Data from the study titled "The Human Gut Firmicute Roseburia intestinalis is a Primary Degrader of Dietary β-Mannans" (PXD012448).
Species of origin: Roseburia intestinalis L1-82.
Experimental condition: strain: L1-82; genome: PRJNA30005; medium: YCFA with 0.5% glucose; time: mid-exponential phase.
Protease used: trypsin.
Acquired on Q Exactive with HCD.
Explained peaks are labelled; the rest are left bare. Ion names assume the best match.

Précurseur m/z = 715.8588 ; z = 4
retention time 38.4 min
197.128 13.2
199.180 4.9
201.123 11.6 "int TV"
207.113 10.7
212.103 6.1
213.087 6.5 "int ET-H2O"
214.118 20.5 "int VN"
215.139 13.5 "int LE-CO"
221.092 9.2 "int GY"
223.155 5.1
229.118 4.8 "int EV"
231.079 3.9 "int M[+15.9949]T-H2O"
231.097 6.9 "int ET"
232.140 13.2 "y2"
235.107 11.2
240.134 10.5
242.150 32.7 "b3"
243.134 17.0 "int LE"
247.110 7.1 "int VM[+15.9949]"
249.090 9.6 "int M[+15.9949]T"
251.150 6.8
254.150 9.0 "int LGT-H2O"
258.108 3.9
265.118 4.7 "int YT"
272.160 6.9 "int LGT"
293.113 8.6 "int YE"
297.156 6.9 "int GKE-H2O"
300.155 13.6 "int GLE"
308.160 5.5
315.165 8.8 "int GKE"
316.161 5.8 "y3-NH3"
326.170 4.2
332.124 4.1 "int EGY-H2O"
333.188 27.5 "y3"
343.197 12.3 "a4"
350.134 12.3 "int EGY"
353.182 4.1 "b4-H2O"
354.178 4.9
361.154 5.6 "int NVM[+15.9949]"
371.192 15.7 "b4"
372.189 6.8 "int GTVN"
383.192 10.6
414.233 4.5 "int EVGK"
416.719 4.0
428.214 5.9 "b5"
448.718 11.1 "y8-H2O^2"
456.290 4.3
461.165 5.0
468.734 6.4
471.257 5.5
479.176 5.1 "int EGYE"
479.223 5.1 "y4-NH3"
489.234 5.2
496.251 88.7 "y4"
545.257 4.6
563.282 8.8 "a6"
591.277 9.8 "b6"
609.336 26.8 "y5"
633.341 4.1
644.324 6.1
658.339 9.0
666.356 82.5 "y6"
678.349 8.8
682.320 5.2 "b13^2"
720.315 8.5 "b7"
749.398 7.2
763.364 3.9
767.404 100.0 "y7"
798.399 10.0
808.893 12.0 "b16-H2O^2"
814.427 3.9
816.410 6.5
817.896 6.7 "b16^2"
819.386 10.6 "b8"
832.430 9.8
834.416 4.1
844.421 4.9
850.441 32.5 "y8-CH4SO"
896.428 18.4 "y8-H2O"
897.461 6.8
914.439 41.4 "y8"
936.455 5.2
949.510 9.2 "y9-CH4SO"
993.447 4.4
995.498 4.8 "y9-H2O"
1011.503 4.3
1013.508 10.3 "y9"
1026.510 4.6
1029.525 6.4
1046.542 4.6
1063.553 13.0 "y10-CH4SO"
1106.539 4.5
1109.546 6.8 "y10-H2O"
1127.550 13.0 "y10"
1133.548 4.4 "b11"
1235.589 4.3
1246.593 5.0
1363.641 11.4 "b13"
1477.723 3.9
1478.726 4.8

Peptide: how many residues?
Its length is 27 residues.

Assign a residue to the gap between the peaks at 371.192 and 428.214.
Measured gap 57.022 versus residue mass 57.021: a match to glycine (G).

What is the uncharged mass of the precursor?
2859.406 Da, calculated as (m/z − 1.00728) × 4.

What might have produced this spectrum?
  AGLEGYEVGKETELGTVNVM[+15.9949]TGIYTGR 99%

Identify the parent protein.
Phosphoenolpyruvate carboxykinase (ATP) (pckA, C7GDF5), residues 33 to 59.

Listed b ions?
b3, b4, b5, b6, b7, b8, b11, b13 and b16.